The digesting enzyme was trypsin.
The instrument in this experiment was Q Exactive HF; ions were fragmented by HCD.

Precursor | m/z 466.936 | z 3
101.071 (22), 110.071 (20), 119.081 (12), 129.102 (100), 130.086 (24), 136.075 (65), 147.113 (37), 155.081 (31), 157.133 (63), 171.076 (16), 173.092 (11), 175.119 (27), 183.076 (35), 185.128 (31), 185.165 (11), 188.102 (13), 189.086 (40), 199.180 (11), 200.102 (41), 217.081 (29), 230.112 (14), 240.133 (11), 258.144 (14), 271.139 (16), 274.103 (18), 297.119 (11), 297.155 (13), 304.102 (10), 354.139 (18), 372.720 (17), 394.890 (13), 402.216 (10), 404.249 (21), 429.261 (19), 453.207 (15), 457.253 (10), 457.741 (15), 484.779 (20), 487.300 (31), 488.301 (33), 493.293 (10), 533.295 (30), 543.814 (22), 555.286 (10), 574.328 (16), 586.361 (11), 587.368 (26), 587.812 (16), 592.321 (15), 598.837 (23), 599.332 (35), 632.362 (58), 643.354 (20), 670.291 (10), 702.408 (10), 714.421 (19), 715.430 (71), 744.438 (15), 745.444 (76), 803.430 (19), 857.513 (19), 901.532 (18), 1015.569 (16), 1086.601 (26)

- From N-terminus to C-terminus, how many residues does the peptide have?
  Number of residues: 13.

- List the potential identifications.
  {"IAQANGVIVEKEK": 0.99}

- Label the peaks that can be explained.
    101.071 imm(Q)
  129.102 y1-H2O+
  130.086 y1-NH3+
  147.113 y1+
  157.133 a2+
  185.128 b2+
  258.144 y2-H2O+
  271.139 int AQA
  404.249 y3+
  533.295 y4+
  543.814 y10++
  555.286 b6+
  598.837 y11-H2O++
  599.332 y11-NH3++
  632.362 y5+
  643.354 y12++
  745.444 y6+
  901.532 y8+
  1015.569 y9+
  1086.601 y10+

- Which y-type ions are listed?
  y1, y3, y4, y5, y6, y8, y9, y10 and y12.

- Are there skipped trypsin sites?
  1 missed: after K11.

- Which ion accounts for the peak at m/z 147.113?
  The signal at m/z 147.113 corresponds to y1+, namely the last residue (K), charge 1+.